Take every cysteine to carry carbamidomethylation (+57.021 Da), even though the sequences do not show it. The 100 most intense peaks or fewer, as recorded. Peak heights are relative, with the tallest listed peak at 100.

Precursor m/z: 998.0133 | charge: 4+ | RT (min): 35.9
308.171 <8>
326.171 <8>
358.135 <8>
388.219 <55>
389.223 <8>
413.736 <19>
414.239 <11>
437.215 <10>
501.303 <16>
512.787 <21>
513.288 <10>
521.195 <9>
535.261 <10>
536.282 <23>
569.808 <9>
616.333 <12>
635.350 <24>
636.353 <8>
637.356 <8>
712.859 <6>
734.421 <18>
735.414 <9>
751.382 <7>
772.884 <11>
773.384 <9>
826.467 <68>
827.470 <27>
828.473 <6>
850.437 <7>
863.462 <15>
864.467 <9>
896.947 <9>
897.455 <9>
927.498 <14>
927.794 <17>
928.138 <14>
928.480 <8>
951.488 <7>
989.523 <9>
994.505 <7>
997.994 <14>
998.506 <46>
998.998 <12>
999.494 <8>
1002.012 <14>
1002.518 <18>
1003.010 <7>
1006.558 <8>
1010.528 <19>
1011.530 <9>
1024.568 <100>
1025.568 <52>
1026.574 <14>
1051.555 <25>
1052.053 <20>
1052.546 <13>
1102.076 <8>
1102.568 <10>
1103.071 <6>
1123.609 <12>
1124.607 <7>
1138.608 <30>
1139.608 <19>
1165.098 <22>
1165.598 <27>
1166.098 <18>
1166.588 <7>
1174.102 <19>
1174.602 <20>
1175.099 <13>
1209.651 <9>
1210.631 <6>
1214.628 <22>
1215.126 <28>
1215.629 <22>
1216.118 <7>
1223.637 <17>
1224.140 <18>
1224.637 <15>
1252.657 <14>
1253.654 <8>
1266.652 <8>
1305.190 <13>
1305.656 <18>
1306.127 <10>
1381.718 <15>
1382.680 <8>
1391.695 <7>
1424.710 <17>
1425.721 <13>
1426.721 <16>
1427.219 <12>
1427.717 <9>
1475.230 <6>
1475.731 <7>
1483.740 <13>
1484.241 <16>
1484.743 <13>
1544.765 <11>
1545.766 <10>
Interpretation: IGHEVVVEFLEGDPDRPIVTGSVYNGANPTPIDLPGSK [confident, 99%]
Modified residues: none; Calculated mass: 3988.0218 Da; Error: +0.6 ppm; Precursor neutral mass: 3988.024 Da
Peak annotations:
388.219 y4
501.303 y5
616.333 y6
826.467 y8
413.736 y8²⁺
1024.568 y10
512.787 y10²⁺
1138.608 y11
569.808 y11²⁺
1209.651 y12
1266.652 y13
308.171 b3
437.215 b4
536.282 b5
635.350 b6
734.421 b7
863.462 b8
1010.528 b9
1123.609 b10
1252.657 b11
1424.710 b13
712.859 b13²⁺
896.947 b16²⁺
1002.012 b18²⁺
1051.555 b19²⁺
1102.076 b20²⁺
1174.102 b22²⁺
1223.637 b23²⁺
1006.558 y10-H2O
1165.098 b22-H2O²⁺
1214.628 b23-H2O²⁺
326.171 int. PID
637.356 int. PTPIDL
389.223 y4 13C
414.239 y8²⁺ 13C
513.288 y10²⁺ 13C
636.353 b6 13C
827.470 y8 13C
828.473 y8 13C2
864.467 b8 13C
897.455 b16²⁺ 13C
1002.518 b18²⁺ 13C
1011.530 b9 13C
1025.568 y10 13C
1026.574 y10 13C2
1052.053 b19²⁺ 13C
1052.546 b19²⁺ 13C2
1102.568 b20²⁺ 13C
1103.071 b20²⁺ 13C2
1124.607 b10 13C
1139.608 y11 13C
1165.598 b22-H2O²⁺ 13C
1166.098 b22-H2O²⁺ 13C2
1174.602 b22²⁺ 13C
1175.099 b22²⁺ 13C2
1215.126 b23-H2O²⁺ 13C
1215.629 b23-H2O²⁺ 13C2
1224.140 b23²⁺ 13C
1224.637 b23²⁺ 13C2
1253.654 b11 13C
1425.721 b13 13C
1426.721 b13 13C2
1427.717 b13 13C3

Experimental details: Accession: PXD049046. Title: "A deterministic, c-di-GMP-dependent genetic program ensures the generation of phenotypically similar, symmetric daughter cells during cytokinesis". Organism of origin: Myxococcus xanthus. The sample: material: cells; treatment: biotin 100 µM and cephalexin 35 µg/ml; time: 4 h; medium: 1% CTT liquid medium; extract: streptavidin enrichment of biotinylated proteins, on-bead tryptic digest. Protein digestion was performed with trypsin. Measured on Orbitrap Exploris 480 (HCD).